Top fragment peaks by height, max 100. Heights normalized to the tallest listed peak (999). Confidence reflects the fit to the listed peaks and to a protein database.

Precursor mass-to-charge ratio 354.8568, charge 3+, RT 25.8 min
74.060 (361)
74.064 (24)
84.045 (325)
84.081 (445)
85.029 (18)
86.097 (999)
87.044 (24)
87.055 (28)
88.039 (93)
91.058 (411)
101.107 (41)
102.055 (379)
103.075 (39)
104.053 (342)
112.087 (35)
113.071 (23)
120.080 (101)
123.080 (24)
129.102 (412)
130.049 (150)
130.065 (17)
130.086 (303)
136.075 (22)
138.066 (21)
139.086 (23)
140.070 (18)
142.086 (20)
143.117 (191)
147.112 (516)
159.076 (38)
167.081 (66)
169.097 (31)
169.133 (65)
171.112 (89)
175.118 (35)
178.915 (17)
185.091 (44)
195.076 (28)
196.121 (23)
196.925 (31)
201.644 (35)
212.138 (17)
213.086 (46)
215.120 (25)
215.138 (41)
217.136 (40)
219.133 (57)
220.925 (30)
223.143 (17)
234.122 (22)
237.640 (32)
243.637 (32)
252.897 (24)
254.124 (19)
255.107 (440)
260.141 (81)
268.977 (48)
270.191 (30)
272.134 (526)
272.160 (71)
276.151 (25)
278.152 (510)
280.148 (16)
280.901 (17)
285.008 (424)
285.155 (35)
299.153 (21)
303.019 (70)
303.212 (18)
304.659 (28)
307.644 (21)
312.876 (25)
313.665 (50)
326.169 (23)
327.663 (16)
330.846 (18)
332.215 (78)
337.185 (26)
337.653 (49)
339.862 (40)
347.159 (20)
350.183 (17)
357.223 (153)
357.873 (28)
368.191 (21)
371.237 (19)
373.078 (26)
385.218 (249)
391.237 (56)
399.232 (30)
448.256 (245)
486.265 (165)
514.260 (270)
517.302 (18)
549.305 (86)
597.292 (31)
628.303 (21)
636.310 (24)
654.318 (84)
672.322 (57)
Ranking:
#1 DRLETGIMK | 0.99
PTMs: none; Formula: C44H79N13O15S; Theoretical neutral mass: 1061.5539 Da; Error: -5.0 ppm; Matched intensity: 73%
Peak labels:
147.11 y1
74.06 y1 2+
278.15 y2
391.24 y3
196.12 y3 2+
448.26 y4
549.31 y5
272.13 b2
385.22 b3
514.26 b4
672.32 b6
129.10 y1-H2O
130.09 y1-NH3
260.14 y2-H2O
254.12 b2-H2O
255.11 b2-NH3
368.19 b3-NH3
597.29 b5-H2O
299.15 b5-H2O 2+
654.32 b6-H2O
327.66 b6-H2O 2+
88.04 a1
357.22 a3
486.27 a4
143.12 int. GI-CO
159.08 int. TG
171.11 int. GI
270.19 int. RL
272.16 int. TGI
399.23 int. RLE
84.05 E-H2O immonium
84.08 K-NH3 immonium
86.10 L/I immonium
101.11 K immonium
102.06 E immonium
104.05 M immonium
112.09 R-NH3 immonium

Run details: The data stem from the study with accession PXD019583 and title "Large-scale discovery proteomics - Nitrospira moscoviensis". Source organism: Nitrospira moscoviensis. Sample details: run type: fraction series; strain: M-1; genome: NZ_CP011801.1; material: cells; medium: NOB mineral salts medium with nitrite; setting: membrane bioreactor, steady state; extract: soluble protein fraction, high pH reversed-phase fractionated; fraction: high pH fraction 2. Digestion of the proteins employed trypsin. Acquired on Q Exactive.